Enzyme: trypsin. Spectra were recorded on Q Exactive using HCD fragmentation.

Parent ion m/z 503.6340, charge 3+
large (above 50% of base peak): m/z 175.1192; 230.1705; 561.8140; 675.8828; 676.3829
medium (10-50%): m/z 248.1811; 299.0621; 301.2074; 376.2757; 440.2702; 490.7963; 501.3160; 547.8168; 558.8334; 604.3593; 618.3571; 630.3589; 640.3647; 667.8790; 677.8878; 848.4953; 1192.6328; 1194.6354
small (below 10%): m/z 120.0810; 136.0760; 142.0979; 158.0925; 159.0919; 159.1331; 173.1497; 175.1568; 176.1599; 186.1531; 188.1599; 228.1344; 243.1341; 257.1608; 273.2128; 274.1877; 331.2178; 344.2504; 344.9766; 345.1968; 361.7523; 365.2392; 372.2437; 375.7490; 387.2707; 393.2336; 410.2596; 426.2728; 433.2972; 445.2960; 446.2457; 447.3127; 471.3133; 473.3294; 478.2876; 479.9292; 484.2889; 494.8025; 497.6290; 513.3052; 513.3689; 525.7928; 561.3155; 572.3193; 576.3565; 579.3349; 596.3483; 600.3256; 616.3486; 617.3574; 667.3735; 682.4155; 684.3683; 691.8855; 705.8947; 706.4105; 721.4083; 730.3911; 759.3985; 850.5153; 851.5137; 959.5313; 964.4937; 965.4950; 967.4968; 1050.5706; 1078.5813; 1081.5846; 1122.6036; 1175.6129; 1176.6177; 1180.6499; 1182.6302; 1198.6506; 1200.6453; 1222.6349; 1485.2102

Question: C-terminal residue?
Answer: R (arginine).

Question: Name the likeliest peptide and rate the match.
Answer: [TMT6plex]-YK[TMT6plex]EENLVR - confident, 99%

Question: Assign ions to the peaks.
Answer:
561.8140	b5^2
230.1705	whole tag
175.1192	y1
618.3571	b6^2
501.3160	y4
440.2702	b3^2
630.3589	y5
558.8334	y7^2
158.0925	y1-17
136.0760	imm Y
375.7490	b2^2
393.2336	b1
759.3985	y6
365.2392	a1
387.2707	y3
484.2889	y4-17
274.1877	y2
257.1608	y2-17
497.6290	precursor-18^3
730.3911	internal-K[TMT6plex]EEN
616.3486	internal-K[TMT6plex]EE

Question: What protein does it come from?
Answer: Mechanosensitive cation channel TMEM63A (TMEM63A, O94886), residues 220 to 227.

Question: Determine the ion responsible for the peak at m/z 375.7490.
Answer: m/z: 375.7490 | Ion: b2^2 | Description: the first 2 residues (YK), charge 2+